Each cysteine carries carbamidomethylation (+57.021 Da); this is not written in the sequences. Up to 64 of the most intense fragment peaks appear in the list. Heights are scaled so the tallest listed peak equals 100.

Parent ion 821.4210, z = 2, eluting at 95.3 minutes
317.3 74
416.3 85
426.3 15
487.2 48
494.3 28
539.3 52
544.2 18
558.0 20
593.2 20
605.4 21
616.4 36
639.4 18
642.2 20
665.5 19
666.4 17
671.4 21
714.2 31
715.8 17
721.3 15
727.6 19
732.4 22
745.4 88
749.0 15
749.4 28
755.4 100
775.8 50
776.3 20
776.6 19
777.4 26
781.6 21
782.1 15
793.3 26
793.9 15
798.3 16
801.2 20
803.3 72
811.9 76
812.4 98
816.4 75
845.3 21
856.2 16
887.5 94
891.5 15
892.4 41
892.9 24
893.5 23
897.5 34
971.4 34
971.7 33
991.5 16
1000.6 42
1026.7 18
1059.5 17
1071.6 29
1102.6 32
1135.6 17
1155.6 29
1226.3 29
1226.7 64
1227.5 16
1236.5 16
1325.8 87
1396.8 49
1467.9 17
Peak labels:
317.3	y3
416.3	y4
487.2	y5
616.4	y6
745.4	y7
816.4	y8
887.5	y9
1000.6	y10
1071.6	y11
642.2	b7
755.4	b8
897.5	b10
1026.7	b11
1155.6	b12
1226.7	b13
1325.8	b14
1396.8	b15
1467.9	b16
812.4	prec-H2O 2+
Proposed peptide: AEVEAAALAAEEAVAAR - very strong
Mods: none; Monoisotopic mass: 1640.8370 Da; Intensity explained: 49%; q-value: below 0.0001; Protein: protochlorophyllide reductase (AB1Y20_004743, A0AB34IZP1); Position in protein: 496-512; Organism: Prymnesium parvum; Neutral mass: 1640.827 Da; Stretches of unproven order: A1-A6

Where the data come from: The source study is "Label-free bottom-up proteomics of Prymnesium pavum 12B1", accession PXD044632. Sample source (organism): Prymnesium parvum. Sample conditions: strain: 12B1; material: lyophilized cell pellet; extract: tryptic peptides (urea/SDS lysate). Protein digestion was performed with trypsin. Acquisition details: instrument Orbitrap Fusion, fragmentation CID. Fragments were measured at unit resolution, so match them within 0.5 m/z.